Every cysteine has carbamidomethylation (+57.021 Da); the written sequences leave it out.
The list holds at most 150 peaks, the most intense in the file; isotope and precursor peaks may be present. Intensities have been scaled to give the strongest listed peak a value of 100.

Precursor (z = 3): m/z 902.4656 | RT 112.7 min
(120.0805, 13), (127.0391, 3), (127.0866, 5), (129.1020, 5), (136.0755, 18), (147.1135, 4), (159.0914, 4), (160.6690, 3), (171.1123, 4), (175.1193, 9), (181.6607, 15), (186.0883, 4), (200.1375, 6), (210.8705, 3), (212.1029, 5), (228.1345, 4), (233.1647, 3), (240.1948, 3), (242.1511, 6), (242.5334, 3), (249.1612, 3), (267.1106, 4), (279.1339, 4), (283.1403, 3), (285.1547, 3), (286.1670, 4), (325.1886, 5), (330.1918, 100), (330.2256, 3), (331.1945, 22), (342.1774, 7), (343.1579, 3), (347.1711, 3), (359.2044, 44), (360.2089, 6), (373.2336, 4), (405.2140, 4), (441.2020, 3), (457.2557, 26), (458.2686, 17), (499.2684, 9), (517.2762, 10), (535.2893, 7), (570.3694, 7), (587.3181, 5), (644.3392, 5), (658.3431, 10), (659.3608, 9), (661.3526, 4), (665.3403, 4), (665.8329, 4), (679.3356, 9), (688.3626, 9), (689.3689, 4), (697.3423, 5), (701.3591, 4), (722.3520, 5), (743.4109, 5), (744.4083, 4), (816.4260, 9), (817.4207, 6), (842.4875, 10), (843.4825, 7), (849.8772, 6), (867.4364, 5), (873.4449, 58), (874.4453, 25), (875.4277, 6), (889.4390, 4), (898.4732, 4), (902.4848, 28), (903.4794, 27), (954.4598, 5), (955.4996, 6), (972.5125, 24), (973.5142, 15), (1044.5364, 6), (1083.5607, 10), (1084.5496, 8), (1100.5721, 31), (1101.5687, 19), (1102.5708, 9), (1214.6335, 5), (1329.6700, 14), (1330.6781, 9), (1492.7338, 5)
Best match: KTVWEVVSDGLDYIQVGQTEVPSR (99%)
Modified residues: none
Theoretical neutral mass: 2704.3708 Da
Precursor mass error: +1.5 ppm
Matched intensity: 46%
Order taken from the database: K1-E5, V7-D9, G10-L11, P22-S23
Peak identities: y1 = 175.1193 | y3 = 359.2044 | y4 = 458.2686 | y5 = 587.3181 | y6 = 688.3626 | y7 = 816.4260 | y8 = 873.4449 | y9 = 972.5125 | y10 = 1100.5721 | b5 = 644.3392 | b6 = 743.4109 | b9 = 1044.5364 | b11 = 1214.6335 | b12 = 1329.6700 | b12²⁺ = 665.3403 | b13 = 1492.7338 | b15²⁺ = 867.4364 | y3-NH3 = 342.1774 | y5-H2O²⁺ = 285.1547 | int. GL = 171.1123 | int. GQ = 186.0883 | int. QV = 228.1345 | int. IQ = 242.1511 | int. YIQ = 405.2140 | imm(Y) = 136.0755 | imm(W) = 159.0914 | y3 isotope = 360.2089 | y6 isotope = 689.3689 | b6 isotope = 744.4083 | y8 isotope = 874.4453 | y9 isotope = 973.5142 | y10 isotope = 1101.5687 | y10 2nd isotope = 1102.5708 | b12 isotope = 1330.6781

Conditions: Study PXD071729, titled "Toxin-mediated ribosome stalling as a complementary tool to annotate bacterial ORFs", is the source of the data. This one is from Mycobacterium tuberculosis H37Rv. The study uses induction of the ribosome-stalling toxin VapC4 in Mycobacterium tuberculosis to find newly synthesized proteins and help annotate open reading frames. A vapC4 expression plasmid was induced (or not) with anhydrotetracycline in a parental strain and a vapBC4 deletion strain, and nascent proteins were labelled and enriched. For digestion, trypsin was used. The peptides were measured on Orbitrap Eclipse.